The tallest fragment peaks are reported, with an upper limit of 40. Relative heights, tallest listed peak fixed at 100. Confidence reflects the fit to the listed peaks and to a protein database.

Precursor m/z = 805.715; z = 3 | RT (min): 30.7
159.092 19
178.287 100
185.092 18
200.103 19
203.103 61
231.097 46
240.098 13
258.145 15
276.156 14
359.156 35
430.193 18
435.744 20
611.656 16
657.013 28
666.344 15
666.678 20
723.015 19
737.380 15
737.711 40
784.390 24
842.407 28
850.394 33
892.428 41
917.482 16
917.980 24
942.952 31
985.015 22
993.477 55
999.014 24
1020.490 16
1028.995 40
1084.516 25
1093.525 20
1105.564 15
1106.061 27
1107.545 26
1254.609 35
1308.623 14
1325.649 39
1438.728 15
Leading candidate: TEQATTTDELAFTRPYGEQEK
Est. probability: 0.99
Modified residues: none; Elemental formula: C103H159N27O40; Calculated mass: 2414.1238 Da; Intensity explained: 55%; Bond coverage: 12 of 20; Species: Escherichia coli; Neutral mass: 2414.123 Da
What each peak is: 200.10 [internal-QA], 203.10 [a2], 231.10 [b2], 258.15 [y2-H2O], 276.16 [y2], 359.16 [b3], 430.19 [b4], 784.39 [y13++], 850.39 [y7], 892.43 [y15++], 942.95 [y16++], 993.48 [y17++], 1020.49 [y18-NH3++], 1029.00 [y18++], 1084.52 [y19-NH3++], 1107.55 [y9], 1254.61 [y10], 1308.62 [y11-NH3], 1325.65 [y11], 1438.73 [y12]

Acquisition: Derived from Escherichia coli. Sample details: run type: fraction series; strain: K12; material: affinity pull-down eluate from cell lysate; genotype: SPA-tagged nusG; treatment: anti-FLAG pull-down, bait NusG; extract: sulfo-SDA crosslinked tryptic peptides, peptide size exclusion fraction; fraction: SEC fraction 08. Protease used: trypsin. Instrument: Orbitrap Fusion Lumos.